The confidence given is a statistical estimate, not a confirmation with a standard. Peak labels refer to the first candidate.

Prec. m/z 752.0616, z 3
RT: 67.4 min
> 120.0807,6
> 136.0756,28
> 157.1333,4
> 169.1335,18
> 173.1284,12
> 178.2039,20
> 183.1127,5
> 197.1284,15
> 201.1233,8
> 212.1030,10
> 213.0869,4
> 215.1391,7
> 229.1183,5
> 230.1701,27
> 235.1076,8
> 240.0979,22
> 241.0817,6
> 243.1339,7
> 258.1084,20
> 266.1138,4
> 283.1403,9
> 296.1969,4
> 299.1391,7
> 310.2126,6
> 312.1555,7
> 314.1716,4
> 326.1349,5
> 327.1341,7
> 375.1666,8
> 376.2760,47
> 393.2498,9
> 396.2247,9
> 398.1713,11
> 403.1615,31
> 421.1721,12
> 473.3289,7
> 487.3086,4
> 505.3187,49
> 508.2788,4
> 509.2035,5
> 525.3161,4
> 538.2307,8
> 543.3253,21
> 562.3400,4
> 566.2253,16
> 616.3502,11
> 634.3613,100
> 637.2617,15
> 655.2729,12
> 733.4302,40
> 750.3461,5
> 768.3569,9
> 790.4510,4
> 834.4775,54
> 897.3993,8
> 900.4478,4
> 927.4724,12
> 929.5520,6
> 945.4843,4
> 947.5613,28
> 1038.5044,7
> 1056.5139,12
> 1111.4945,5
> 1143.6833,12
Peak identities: y1+ at 376.28 | y2+ at 505.32 | y3+ at 634.36 | y4+ at 733.43 | y5+ at 834.48 | y6+ at 947.56 | y8+ at 1143.68 | b2+ at 258.11 | b3+ at 421.17 | b5+ at 655.27 | b6+ at 768.36 | b7+ at 897.40 | b9+ at 1111.49 | y2-H2O+ at 487.31 | y3-H2O+ at 616.35 | y6-H2O+ at 929.55 | b2-H2O+ at 240.10 | b2-NH3+ at 241.08 | b3-H2O+ at 403.16 | b4-H2O+ at 566.23 | b5-H2O+ at 637.26 | b6-H2O+ at 750.35 | internal-PV-CO at 169.13 | internal-TV-CO at 173.13 | internal-TV-H2O at 183.11 | internal-PV at 197.13 | internal-TV at 201.12 | internal-DP at 213.09 | internal-LT at 215.14 | internal-EV at 229.12 | internal-YA at 235.11 | internal-IE at 243.13 | internal-YY-CO at 299.14 | internal-PVL at 310.21 | internal-VDP at 312.16 | internal-AIE at 314.17 | internal-YY at 327.13 | internal-YYA at 398.17 | imm Y at 136.08 | intact tag at 230.17
Putative peptide: EQYYAIEVDPVLTVEEK[TMT6plex] 0.99
Molecular formula: C100[13C]4H161N20[15N]O34
Calculated monoisotopic mass: 2253.1619 Da
Precursor error: +0.5 ppm
Cleavages seen: 12 of 16
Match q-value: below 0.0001
Observed mass: 2253.163 Da
Order taken from the database: E1-Q2, Y4-A5, V8-D9, P10-V11

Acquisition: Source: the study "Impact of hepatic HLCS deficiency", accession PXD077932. Organism: Mus musculus. Conditions of this sample: run type: fraction series; material: liver; genotype: Hlcs floxed; time: 24 h fasted; tmt mix: eGFP-injected control and iCre-injected Hlcs liver knockout; fraction: 23. Cleavage enzyme: trypsin. Spectra were recorded on Orbitrap Fusion Lumos using HCD fragmentation.